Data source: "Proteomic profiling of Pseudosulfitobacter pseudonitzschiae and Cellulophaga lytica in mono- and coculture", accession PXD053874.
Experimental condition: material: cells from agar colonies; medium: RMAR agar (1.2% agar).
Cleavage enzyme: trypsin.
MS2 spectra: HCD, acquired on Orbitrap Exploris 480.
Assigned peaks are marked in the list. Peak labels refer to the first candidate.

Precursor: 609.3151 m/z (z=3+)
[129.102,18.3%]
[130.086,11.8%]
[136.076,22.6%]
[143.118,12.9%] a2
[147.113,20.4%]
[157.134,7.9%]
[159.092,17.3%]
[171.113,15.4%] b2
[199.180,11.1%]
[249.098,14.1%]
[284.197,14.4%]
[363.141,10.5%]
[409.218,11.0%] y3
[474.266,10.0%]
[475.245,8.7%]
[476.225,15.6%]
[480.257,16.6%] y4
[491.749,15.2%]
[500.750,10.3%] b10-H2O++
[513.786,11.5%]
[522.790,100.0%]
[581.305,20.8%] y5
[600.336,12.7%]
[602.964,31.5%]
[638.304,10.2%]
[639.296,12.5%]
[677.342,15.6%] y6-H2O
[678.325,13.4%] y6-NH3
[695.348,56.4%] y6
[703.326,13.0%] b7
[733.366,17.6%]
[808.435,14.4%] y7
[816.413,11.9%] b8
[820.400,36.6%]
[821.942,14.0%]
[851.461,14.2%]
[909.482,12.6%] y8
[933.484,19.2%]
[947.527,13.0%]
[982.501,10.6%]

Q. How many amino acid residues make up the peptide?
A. It contains 17 residues.

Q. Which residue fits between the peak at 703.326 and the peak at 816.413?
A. gap=113.087; residue=leucine or isoleucine (L/I); residue mass=113.084

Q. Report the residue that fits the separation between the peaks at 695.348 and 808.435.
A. The observed gap, 113.087, agrees with the residue mass of leucine or isoleucine (L/I), 113.084.

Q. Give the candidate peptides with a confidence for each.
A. VASKDDSLTTLNTAFSR
Confidence in the match: high
Probably mixed in: AVILSGSPMSVR/2 at m/z 608.84, with b3 284.197, y7 733.366, y8 820.400, y9 933.484